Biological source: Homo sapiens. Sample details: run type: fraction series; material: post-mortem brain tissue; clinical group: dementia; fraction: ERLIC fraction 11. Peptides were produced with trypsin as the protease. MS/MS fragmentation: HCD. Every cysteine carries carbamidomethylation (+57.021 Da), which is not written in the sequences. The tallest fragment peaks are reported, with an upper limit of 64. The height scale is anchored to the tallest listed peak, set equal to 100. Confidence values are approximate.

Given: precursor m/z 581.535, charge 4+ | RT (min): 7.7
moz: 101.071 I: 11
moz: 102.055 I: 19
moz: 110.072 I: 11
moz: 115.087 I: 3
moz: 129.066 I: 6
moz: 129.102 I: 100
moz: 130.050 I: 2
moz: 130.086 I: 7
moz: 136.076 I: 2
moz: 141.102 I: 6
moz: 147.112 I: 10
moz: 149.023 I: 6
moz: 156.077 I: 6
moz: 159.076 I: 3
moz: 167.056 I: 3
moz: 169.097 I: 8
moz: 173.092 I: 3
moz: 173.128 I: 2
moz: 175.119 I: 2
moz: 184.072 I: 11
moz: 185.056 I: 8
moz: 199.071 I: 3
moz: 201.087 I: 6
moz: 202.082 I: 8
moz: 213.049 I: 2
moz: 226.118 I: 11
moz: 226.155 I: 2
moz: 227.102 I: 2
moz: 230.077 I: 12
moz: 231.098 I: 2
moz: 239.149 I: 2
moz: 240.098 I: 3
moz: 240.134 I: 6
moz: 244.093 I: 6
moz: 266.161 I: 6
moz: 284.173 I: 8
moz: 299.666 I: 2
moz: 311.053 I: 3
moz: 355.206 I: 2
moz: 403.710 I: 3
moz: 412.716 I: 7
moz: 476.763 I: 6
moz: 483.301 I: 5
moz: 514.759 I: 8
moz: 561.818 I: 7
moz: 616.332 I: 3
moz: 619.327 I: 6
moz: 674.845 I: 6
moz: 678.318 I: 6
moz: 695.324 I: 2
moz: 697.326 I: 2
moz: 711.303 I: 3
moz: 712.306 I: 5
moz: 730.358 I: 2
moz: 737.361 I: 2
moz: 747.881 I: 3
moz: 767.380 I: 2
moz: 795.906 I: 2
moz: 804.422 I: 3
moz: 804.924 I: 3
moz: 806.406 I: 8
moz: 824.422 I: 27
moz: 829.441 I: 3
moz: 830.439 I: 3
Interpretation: NDDDQKIEQDGIKPEDKAHK - 0.99
Modified residues: none
Formula: C96H155N29O38
Theoretical neutral mass: 2322.1088 Da
Intensity explained: 65%
Bonds covered: 12 of 19
Precursor neutral mass: 2322.111 Da
What each peak is:
y1	147.11
y2	284.17
y3	355.21
y4	483.30
y5++	299.67
y7	824.42
y7++	412.72
y8++	476.76
y10++	561.82
y11++	619.33
y13++	747.88
y14++	804.42
b2	230.08
y1-H2O	129.10
y1-NH3	130.09
y2-H2O	266.16
y7-H2O	806.41
y7-H2O++	403.71
y12-NH3++	674.85
y14-NH3++	795.91
b2-NH3	213.05
a2	202.08
internal PEDKAH	678.32
Q immonium	101.07
E immonium	102.06
H immonium	110.07
y14++ iso1	804.92